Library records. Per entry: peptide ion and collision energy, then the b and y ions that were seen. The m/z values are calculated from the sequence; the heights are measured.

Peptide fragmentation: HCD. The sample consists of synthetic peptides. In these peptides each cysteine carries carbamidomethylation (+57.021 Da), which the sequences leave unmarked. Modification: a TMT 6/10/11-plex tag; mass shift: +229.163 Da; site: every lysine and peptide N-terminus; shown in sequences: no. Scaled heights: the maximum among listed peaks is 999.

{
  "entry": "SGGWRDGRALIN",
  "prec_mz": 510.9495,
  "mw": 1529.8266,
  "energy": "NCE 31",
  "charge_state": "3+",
  "moz": [133.061, 431.245, 444.730, 643.389],
  "int": [999, 500, 999, 999],
  "ion": ["y1+", "b3+", "b6++", "y6+"]
}

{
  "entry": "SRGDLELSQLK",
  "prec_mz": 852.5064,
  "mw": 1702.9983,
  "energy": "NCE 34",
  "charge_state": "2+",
  "moz": [376.276, 473.303, 489.360, 608.330, 617.418, 645.352, 694.409, 704.450, 758.436, 817.534, 887.478, 946.577, 1000.562, 1059.661, 1087.594, 1215.653, 1328.737, 1387.811],
  "int": [999, 242, 370, 145, 161, 806, 64, 226, 97, 274, 354, 81, 97, 419, 97, 97, 113, 64],
  "ion": ["y1+", "b2+", "y2+", "b9++", "y3+", "b4+", "y10++", "y4+", "b5+", "y5+", "b6+", "y6+", "b7+", "y7+", "b8+", "b9+", "b10+", "y10+"]
}

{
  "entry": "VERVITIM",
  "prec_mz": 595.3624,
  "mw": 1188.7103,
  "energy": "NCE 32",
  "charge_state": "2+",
  "moz": [150.058, 263.142, 329.239, 357.229, 364.190, 413.771, 458.281, 464.295, 520.837, 614.382, 713.451, 732.444, 826.535, 861.486, 927.582, 1040.667],
  "int": [190, 200, 110, 90, 40, 210, 130, 909, 999, 40, 50, 160, 120, 220, 250, 100],
  "ion": ["y1+", "y2+", "b1+", "b4++", "y3+", "b5++", "b2+", "b6++", "b7++", "b3+", "b4+", "y6+", "b5+", "y7+", "b6+", "b7+"]
}

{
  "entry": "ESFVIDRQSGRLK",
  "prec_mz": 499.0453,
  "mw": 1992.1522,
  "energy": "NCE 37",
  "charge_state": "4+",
  "moz": [245.184, 351.745, 358.563, 376.276, 395.261, 396.905, 434.600, 446.245, 459.290, 489.360, 502.274, 516.646, 537.341, 538.801, 539.969, 545.656, 593.313, 594.854, 602.830, 646.346, 651.396, 674.857, 692.382, 805.466, 809.449, 920.493],
  "int": [39, 39, 999, 726, 91, 26, 13, 363, 246, 389, 415, 26, 117, 91, 26, 260, 882, 26, 26, 26, 39, 52, 545, 52, 52, 156],
  "ion": ["y2++", "y4++", "y7+++", "y1+", "y5++", "y8+++", "y9+++", "b2+", "y6++", "y2+", "b11+++", "y11+++", "y7++", "b7++", "b12+++", "y12+++", "b3+", "y8++", "b8++", "b9++", "y9++", "b10++", "b4+", "b5+", "b12++", "b6+"]
}

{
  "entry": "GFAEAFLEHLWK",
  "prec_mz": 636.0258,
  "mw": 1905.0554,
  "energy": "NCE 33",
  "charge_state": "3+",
  "moz": [287.192, 376.276, 406.753, 434.260, 471.274, 505.297, 527.816, 562.355, 601.350, 616.319, 634.340, 672.861, 675.439, 705.377, 765.901, 812.498, 852.445, 941.541, 965.529, 1054.625, 1094.572],
  "int": [10, 310, 280, 20, 50, 20, 20, 999, 10, 480, 110, 180, 460, 250, 20, 120, 250, 40, 110, 10, 310],
  "ion": ["b1+", "y1+", "y4++", "b2+", "y5++", "b3+", "y6++", "y2+", "y7++", "b9++", "b4+", "b10++", "y3+", "b5+", "b11++", "y4+", "b6+", "y5+", "b7+", "y6+", "b8+"]
}

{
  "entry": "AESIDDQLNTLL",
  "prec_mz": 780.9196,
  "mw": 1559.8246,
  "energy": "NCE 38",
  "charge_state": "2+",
  "moz": [132.102, 245.186, 301.207, 430.250, 517.282, 630.366, 745.393, 860.420, 988.478, 1101.562, 1215.605, 1316.653],
  "int": [20, 90, 70, 170, 370, 559, 619, 739, 999, 280, 80, 10],
  "ion": ["y1+", "y2+", "b1+", "b2+", "b3+", "b4+", "b5+", "b6+", "b7+", "b8+", "b9+", "b10+"]
}

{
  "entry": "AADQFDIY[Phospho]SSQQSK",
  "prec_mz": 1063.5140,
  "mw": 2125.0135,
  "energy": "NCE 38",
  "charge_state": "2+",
  "moz": [301.207, 372.244, 376.276, 463.308, 487.271, 591.366, 615.330, 719.425, 762.398, 806.457, 877.425, 893.489, 990.509, 1136.519, 1233.539, 1249.603, 1364.630, 1511.698],
  "int": [340, 190, 340, 340, 999, 210, 260, 100, 130, 130, 629, 180, 180, 90, 60, 90, 60, 30],
  "ion": ["b1+", "b2+", "y1+", "y2+", "b3+", "y3+", "b4+", "y4+", "b5+", "y5+", "b6+", "y6+", "b7+", "y7+", "b8+", "y8+", "y9+", "y10+"]
}

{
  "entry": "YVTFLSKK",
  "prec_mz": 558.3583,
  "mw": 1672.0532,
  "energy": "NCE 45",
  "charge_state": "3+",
  "moz": [376.276, 393.234, 410.786, 467.328, 492.302, 540.863, 591.387, 593.350, 640.921, 733.534, 740.418, 820.566, 853.502, 933.650, 940.534, 1080.718, 1181.766, 1280.834],
  "int": [579, 999, 40, 90, 410, 110, 230, 509, 100, 70, 320, 240, 210, 110, 90, 80, 80, 30],
  "ion": ["y1+", "b1+", "y3++", "y4++", "b2+", "y5++", "y6++", "b3+", "y7++", "y2+", "b4+", "y3+", "b5+", "y4+", "b6+", "y5+", "y6+", "y7+"]
}

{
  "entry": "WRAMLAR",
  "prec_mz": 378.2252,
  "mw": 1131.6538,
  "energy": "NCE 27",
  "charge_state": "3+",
  "moz": [175.119, 180.124, 245.644, 246.156, 286.679, 322.198, 359.240, 387.718, 416.250, 444.260, 479.778, 490.281, 561.318],
  "int": [759, 80, 30, 450, 649, 90, 959, 310, 240, 500, 999, 919, 589],
  "ion": ["y1+", "y3++", "y4++", "y2+", "b2++", "b3++", "y3+", "b4++", "b1+", "b5++", "b6++", "y4+", "y5+"]
}

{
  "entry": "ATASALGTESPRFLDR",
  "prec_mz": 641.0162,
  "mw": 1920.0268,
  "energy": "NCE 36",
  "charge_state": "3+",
  "moz": [175.119, 290.146, 301.207, 402.230, 403.230, 445.746, 473.292, 510.267, 550.298, 560.324, 560.791, 589.302, 631.361, 645.844, 681.362, 686.375, 724.878, 744.445, 759.909, 760.397, 801.467, 803.452, 810.921, 816.451, 873.965, 890.484, 902.514, 1031.557, 1118.589, 1177.596, 1448.749, 1518.811],
  "int": [999, 30, 140, 110, 40, 360, 90, 10, 80, 250, 10, 30, 729, 30, 30, 60, 80, 190, 110, 150, 190, 30, 190, 30, 959, 20, 60, 100, 70, 20, 10, 10],
  "ion": ["y1+", "y2+", "b1+", "y6++", "y3+", "y7++", "b3+", "y8++", "y4+", "b4+", "y9++", "y10++", "b5+", "y11++", "y12++", "b12++", "y13++", "b6+", "b13++", "y14++", "b7+", "y6+", "y15++", "b14++", "b15++", "y7+", "b8+", "b9+", "b10+", "y10+", "y13+", "b13+"]
}

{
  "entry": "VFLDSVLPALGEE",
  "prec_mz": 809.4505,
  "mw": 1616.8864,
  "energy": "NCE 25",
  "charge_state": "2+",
  "moz": [148.060, 277.103, 334.124, 447.209, 476.307, 615.298, 704.418, 728.383, 890.518, 1003.603, 1171.692, 1284.776, 1341.798],
  "int": [110, 50, 120, 150, 60, 749, 110, 110, 220, 999, 180, 90, 60],
  "ion": ["y1+", "y2+", "y3+", "y4+", "b2+", "y6+", "b4+", "y7+", "b6+", "b7+", "b9+", "b10+", "b11+"]
}

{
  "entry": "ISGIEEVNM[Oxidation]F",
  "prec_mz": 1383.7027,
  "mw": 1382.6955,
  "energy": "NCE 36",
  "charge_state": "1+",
  "moz": [313.122, 343.254, 427.165, 430.286, 487.308, 600.392, 729.434, 858.477, 957.545, 1071.588],
  "int": [20, 639, 20, 410, 929, 579, 879, 999, 220, 160],
  "ion": ["y2+", "b1+", "y3+", "b2+", "b3+", "b4+", "b5+", "b6+", "b7+", "b8+"]
}

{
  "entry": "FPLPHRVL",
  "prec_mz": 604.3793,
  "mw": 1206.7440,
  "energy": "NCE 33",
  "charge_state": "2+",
  "moz": [231.170, 311.195, 377.239, 387.271, 411.247, 416.264, 474.291, 489.298, 524.330, 538.832, 587.375, 621.383, 684.428, 734.467, 821.487, 831.520],
  "int": [30, 30, 989, 40, 60, 30, 50, 579, 30, 220, 340, 230, 30, 30, 60, 999],
  "ion": ["y2+", "y5++", "b1+", "y3+", "b5++", "y7++", "b2+", "b6++", "y4+", "b7++", "b3+", "y5+", "b4+", "y6+", "b5+", "y7+"]
}

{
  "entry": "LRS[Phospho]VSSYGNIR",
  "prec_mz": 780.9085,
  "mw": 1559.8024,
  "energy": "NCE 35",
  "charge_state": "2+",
  "moz": [175.119, 288.203, 343.254, 459.267, 499.355, 622.331, 709.363, 796.395, 895.463],
  "int": [999, 280, 280, 130, 330, 120, 130, 200, 250],
  "ion": ["y1+", "y2+", "b1+", "y4+", "b2+", "y5+", "y6+", "y7+", "y8+"]
}